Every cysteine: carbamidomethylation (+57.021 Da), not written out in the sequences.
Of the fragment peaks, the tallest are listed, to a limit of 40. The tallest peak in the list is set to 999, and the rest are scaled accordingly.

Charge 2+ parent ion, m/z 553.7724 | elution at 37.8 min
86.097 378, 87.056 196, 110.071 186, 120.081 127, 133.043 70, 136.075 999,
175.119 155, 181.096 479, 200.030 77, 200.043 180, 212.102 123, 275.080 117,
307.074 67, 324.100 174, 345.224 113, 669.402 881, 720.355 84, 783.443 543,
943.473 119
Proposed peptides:
  YCNPNLGLR, 99%
Mods: only the fixed ones; Formula: C47H75N15O14S; Calculated mass: 1105.5339 Da; Precursor mass error: -3.3 ppm; Explained intensity: 76%; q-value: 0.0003; Species: Bos taurus; Order not fixed by the main ion series: P4-L6, G7-L8
Peak annotations: Y immonium 136.08, y6 669.40, y7 783.44, L/I immonium 86.10, N immonium 87.06, b2 324.10, y1 175.12, int(NP) 212.10, y8 943.47, int(CN) 275.08, y3 345.22, C(cam) immonium 133.04

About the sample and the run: The sample originates from Bos taurus. The study asks how infection with the parasite Theileria annulata changes the protein cargo of extracellular vesicles released by host cells. EV were isolated from a bovine lymphosarcoma cell line (BL20) and the same line infected in vitro with T. annulata (TBL20), with six biological replicates each, and compared by label-free proteomics. Conditions of this sample: strain: TBL20 (BL20 infected with Theileria annulata Hissar); material: extracellular vesicles from culture supernatant; treatment: Theileria annulata infection; time: 12 hours conditioning; medium: RPMI with 20% EV-depleted fetal calf serum; extract: ultracentrifugation EV pellet, tryptic digest. Cleaved with trypsin. Acquisition was done on Q Exactive.